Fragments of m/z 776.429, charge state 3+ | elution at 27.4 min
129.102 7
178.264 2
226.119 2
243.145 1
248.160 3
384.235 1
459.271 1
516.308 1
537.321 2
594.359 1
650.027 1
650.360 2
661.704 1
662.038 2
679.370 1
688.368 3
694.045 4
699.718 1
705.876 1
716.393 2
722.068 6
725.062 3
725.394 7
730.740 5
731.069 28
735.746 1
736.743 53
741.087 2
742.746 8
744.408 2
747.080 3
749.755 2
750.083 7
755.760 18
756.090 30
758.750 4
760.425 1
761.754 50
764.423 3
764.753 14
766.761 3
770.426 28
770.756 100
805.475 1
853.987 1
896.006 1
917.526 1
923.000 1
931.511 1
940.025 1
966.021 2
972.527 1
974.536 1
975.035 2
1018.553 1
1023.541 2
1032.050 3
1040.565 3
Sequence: VQRLTYRRRLSYNTASNKT, good, 90%
Chemical formula: C99H167N35O30 | Monoisotopic mass: 2326.2618 Da | Share of listed intensity explained: 35% | Bond coverage: 6 of 18 | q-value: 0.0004 | Species: Homo sapiens | Stretches of unproven order: V1-R3, L4-R7, R9-N13, T14-A15, S16-N17, K18-T19
Fragment assignments: 248.160 = y2, 384.235 = b3, 459.271 = b7^2+, 537.321 = b8^2+, 705.876 = y12^2+, 744.408 = b6-NH3, 770.426 = precursor-H2O^3+, 770.756 = precursor-NH3^3+, 853.987 = b13^2+, 917.526 = b7, 931.511 = b15-NH3^2+, 940.025 = b15^2+, 972.527 = y16^2+, 974.536 = b16-H2O^2+, 975.035 = b16-NH3^2+, 1032.050 = b17-NH3^2+, 1040.565 = b17^2+

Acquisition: The analysed material came from Homo sapiens. Conditions of this sample: material: brain tumor tissue; clinical group: medulloblastoma; extract: HLA class II immunoprecipitation (Tü39 and L243). There was no protease digestion in this experiment. Setup: Orbitrap Fusion Lumos, HCD.